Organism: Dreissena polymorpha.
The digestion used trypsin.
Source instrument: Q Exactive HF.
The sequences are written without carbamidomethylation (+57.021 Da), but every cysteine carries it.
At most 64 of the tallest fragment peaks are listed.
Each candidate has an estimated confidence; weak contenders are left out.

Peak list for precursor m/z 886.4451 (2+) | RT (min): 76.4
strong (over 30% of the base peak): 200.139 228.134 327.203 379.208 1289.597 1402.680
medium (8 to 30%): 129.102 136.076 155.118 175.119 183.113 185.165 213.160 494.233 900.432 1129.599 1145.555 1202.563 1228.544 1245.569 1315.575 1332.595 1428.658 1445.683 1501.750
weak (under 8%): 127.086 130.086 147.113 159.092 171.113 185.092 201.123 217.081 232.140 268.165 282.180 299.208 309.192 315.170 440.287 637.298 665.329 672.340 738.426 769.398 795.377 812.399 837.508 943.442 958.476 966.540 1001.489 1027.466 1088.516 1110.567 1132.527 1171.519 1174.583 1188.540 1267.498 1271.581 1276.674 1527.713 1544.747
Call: NIVLSGGSTMFK[Carbamyl]DFGR
P(correct): 0.85
Lower-ranked matches: none
Molecular formula: C77H122N22O24S
Error: +1.9 ppm
Intensity explained: 65%
Cleavages seen: 12 of 15
Protein's organism: Dreissena polymorpha
Observed mass: 1770.876 Da
Residues the ladder does not order: N1-I2, G7-T9
Identified fragments: y1 at 175.119 | y2 at 232.140 | y3 at 379.208 | y4 at 494.233 | y5 at 665.329 | y6 at 812.399 | y7 at 943.442 | y10 at 1188.540 | y11 at 1245.569 | y12 at 1332.595 | y13 at 1445.683 | y14 at 1544.747 | b2 at 228.134 | b3 at 327.203 | b4 at 440.287 | y6-NH3 at 795.377 | y8-NH3 at 1027.466 | y10-NH3 at 1171.519 | y11-NH3 at 1228.544 | y12-NH3 at 1315.575 | y13-NH3 at 1428.658 | y14-NH3 at 1527.713 | b3-H2O at 309.192 | a2 at 200.139 | a3 at 299.208 | LS-H2O internal at 183.113 | IV-CO internal at 185.165 | LS internal at 201.123 | IV internal at 213.160